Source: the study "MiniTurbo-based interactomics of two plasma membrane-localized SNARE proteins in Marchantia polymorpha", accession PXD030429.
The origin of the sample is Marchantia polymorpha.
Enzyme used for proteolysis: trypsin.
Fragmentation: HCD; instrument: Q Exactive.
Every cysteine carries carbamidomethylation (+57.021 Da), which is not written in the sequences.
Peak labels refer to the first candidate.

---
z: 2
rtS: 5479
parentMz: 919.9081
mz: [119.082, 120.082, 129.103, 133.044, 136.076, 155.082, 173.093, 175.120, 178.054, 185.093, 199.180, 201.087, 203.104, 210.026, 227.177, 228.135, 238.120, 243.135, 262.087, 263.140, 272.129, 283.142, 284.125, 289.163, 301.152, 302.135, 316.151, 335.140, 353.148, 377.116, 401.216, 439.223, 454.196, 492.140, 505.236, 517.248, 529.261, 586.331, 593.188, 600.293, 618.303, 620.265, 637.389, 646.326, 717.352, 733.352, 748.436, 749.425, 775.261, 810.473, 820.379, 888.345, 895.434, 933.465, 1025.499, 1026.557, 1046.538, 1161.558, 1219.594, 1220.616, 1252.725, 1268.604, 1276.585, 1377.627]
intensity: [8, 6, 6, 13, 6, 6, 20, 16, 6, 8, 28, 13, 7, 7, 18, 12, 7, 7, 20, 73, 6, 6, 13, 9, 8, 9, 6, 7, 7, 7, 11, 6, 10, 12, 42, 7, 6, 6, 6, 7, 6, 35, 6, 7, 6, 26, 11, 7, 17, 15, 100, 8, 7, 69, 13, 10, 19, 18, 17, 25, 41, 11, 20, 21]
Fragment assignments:
  133.044 imm(C(cam))
  173.093 a2+
  175.120 y1+
  199.180 int LL-CO
  201.087 b2+
  227.177 int LL
  262.087 int TC
  284.125 b3-H2O+
  289.163 y2+
  302.135 b3+
  316.151 int SLD
  377.116 int CTD
  492.140 int CTDD
  505.236 y4+
  620.265 y5+
  733.352 y6+
  775.261 b7-H2O+
  820.379 y7+
  888.345 b8-H2O+
  933.465 y8+
  1046.538 y9+
  1161.558 y10+
  1276.585 y11+
  1377.627 y12+
Putative peptide: EATCTDDLLSLDSENR
Reliability: 99%
Next best: nothing close
Formula: C72H119N21O33S
Error: +0.9 ppm
Explained intensity: 56%
Bonds covered: 13 of 15
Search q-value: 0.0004
Measured neutral mass: 1837.802 Da